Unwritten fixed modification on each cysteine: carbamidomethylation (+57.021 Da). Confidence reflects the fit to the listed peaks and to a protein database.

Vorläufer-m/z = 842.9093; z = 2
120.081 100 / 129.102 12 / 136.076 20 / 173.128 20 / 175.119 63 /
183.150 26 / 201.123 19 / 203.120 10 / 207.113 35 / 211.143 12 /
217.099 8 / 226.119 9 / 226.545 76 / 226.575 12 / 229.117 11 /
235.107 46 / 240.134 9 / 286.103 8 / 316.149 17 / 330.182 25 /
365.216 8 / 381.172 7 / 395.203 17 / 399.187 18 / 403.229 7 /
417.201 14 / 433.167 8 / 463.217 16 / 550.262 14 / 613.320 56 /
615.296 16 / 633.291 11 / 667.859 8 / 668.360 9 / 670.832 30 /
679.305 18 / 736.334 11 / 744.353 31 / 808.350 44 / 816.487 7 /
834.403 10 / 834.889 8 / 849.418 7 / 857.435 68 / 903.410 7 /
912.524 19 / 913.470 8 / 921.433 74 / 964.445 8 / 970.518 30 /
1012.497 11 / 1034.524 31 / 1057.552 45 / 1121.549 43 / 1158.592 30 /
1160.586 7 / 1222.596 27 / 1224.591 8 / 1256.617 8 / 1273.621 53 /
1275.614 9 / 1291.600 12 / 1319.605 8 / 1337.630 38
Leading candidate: FSIDTSILEEM[+15.9949]LDR - almost certain
Mods: oxidation on M11
Elemental formula: C72H117N17O27S
Calculated mass: 1683.8026 Da
Explained intensity: 64%
Bonds covered: 11 of 13
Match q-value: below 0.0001
Protein's organism: Fervidobacterium pennivorans
Residues whose order the peaks leave open: F1-S2, L12-D13
Peak assignments:
120.081 100 immonium F / 129.102 12 ? / 136.076 20 ? / 173.128 20 int SI-CO / 175.119 63 y1 /
183.150 26 ? / 201.123 19 int SI / 203.120 10 ? / 207.113 35 a2 / 211.143 12 ? /
217.099 8 b2-H2O / 226.119 9 ? / 226.545 76 ? / 226.575 12 ? / 229.117 11 int ID /
235.107 46 b2 / 240.134 9 ? / 286.103 8 ? / 316.149 17 int SID / 330.182 25 b3-H2O /
365.216 8 ? / 381.172 7 ? / 395.203 17 ? / 399.187 18 ? / 403.229 7 y3 /
417.201 14 ? / 433.167 8 ? / 463.217 16 b4 / 550.262 14 y4 / 613.320 56 ? /
615.296 16 ? / 633.291 11 b6-H2O / 667.859 8 ? / 668.360 9 ? / 670.832 30 ? /
679.305 18 y5 / 736.334 11 ? / 744.353 31 y6-CH4SO / 808.350 44 y6 / 816.487 7 ? /
834.403 10 ? / 834.889 8 ? / 849.418 7 ? / 857.435 68 y7-CH4SO / 903.410 7 ? /
912.524 19 ? / 913.470 8 ? / 921.433 74 y7 / 964.445 8 ? / 970.518 30 y8-CH4SO /
1012.497 11 ? / 1034.524 31 y8 / 1057.552 45 y9-CH4SO / 1121.549 43 y9 / 1158.592 30 y10-CH4SO /
1160.586 7 ? / 1222.596 27 y10 / 1224.591 8 ? / 1256.617 8 ? / 1273.621 53 y11-CH4SO /
1275.614 9 ? / 1291.600 12 ? / 1319.605 8 y11-H2O / 1337.630 38 y11

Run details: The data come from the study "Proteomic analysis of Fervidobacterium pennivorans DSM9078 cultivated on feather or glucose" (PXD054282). The sample was prepared from Fervidobacterium pennivorans DSM 9078. Proteins were digested with trypsin. Tandem mass spectra were obtained on Orbitrap Exploris 480.